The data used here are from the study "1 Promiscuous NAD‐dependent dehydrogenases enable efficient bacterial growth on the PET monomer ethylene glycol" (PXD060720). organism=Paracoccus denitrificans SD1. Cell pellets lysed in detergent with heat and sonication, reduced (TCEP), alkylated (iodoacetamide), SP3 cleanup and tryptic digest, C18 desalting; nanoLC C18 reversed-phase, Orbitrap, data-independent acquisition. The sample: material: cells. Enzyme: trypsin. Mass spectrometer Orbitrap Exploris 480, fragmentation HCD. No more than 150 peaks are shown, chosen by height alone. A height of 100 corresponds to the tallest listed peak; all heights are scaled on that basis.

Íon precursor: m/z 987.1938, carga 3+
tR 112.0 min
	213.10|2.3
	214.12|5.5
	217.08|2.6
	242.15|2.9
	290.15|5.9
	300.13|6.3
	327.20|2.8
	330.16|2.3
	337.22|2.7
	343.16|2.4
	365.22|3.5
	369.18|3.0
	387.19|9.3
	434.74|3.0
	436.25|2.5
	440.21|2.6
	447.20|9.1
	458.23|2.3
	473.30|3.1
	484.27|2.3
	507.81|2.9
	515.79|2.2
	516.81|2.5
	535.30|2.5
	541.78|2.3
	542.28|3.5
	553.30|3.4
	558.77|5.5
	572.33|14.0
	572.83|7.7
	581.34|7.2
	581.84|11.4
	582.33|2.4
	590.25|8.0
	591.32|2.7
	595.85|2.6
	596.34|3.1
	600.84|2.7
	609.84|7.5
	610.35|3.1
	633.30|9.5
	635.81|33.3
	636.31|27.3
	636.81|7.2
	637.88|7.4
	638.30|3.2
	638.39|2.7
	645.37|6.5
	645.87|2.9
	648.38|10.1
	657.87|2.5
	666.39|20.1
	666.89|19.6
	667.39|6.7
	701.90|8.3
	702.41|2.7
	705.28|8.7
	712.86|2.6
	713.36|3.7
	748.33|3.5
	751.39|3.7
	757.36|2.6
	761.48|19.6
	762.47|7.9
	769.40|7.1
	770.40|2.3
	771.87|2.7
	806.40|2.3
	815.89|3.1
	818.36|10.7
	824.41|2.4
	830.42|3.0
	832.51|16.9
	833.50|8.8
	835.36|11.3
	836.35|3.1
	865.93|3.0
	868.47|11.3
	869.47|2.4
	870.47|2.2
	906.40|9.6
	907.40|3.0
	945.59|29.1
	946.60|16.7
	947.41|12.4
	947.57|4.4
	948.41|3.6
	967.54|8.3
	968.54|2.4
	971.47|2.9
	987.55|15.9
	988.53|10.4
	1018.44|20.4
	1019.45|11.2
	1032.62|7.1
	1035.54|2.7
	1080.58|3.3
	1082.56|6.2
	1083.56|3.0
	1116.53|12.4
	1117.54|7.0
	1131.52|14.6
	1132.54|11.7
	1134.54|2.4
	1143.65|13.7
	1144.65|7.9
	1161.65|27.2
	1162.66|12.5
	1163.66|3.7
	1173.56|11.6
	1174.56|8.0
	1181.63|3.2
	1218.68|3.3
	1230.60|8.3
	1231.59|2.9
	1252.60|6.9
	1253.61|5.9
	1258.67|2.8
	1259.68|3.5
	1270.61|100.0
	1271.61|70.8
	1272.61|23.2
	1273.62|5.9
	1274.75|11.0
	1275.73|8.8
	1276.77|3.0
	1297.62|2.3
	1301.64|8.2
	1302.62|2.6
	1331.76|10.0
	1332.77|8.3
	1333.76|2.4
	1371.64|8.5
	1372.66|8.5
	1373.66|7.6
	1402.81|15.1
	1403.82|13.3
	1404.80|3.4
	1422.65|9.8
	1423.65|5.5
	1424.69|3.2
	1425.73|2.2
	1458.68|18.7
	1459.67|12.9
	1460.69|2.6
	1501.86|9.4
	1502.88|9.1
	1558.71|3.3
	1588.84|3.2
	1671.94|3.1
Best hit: NVLAHLIALSELGAVSTPGPIASDSVFSGH
Certainty: 0.90
Close rivals: n/a
Mods: none | Calculated mass: 2958.5451 Da | Share of listed intensity explained: 65% | Bonds covered: 24 of 29 | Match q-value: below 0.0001 | Species: Paracoccus denitrificans
Explained peaks: 213.10 y2 +GH, 300.13 y3 +S, 447.20 y4 +F, 633.30 y6 +SV, 748.33 y7 +D, 835.36 y8 +S, 906.40 y9 +A, 1116.53 y11 +PI, 558.77 y11^2, 1173.56 y12 +G, 1270.61 y13 +P, 635.81 y13^2, 1371.64 y14 +T, 1458.68 y15 +S, 214.12 b2 +NV, 327.20 b3 +L, 535.30 b5 +AH, 648.38 b6 +L, 761.48 b7 +I, 832.51 b8 +A, 945.59 b9 +L, 473.30 b9^2, 1032.62 b10 +S, 516.81 b10^2, 1161.65 b11 +E, 581.34 b11^2, 1274.75 b12 +L, 637.88 b12^2, 1331.76 b13 +G, 666.39 b13^2, 1402.81 b14 +A, 701.90 b14^2, 1501.86 b15 +V, 1252.60 y13-H2O, 507.81 b10-H2O^2, 1143.65 b11-H2O, 572.33 b11-H2O^2, 657.87 b13-NH3^2, 1671.94 b17-H2O, 217.08 internal-SE, 242.15 internal-LGA, 330.16 internal-LSE, 343.16 internal-STPG, 365.22 internal-PGPI, 387.19 internal-SELG, 436.25 internal-PGPIA, 572.83 b11-H2O^2 isotope, 636.31 y13^2 isotope, 636.81 y13^2 2nd isotope, 666.89 b13^2 isotope, 667.39 b13^2 2nd isotope, 702.41 b14^2 isotope, 907.40 y9 isotope, 946.60 b9 isotope, 1117.54 y11 isotope, 1144.65 b11-H2O isotope, 1162.66 b11 isotope, 1163.66 b11 2nd isotope, 1174.56 y12 isotope, 1253.61 y13-H2O isotope, 1271.61 y13 isotope, 1272.61 y13 2nd isotope, 1273.62 y13 3rd isotope, 1332.77 b13 isotope, 1333.76 b13 2nd isotope, 1372.66 y14 isotope, 1373.66 y14 2nd isotope, 1403.82 b14 isotope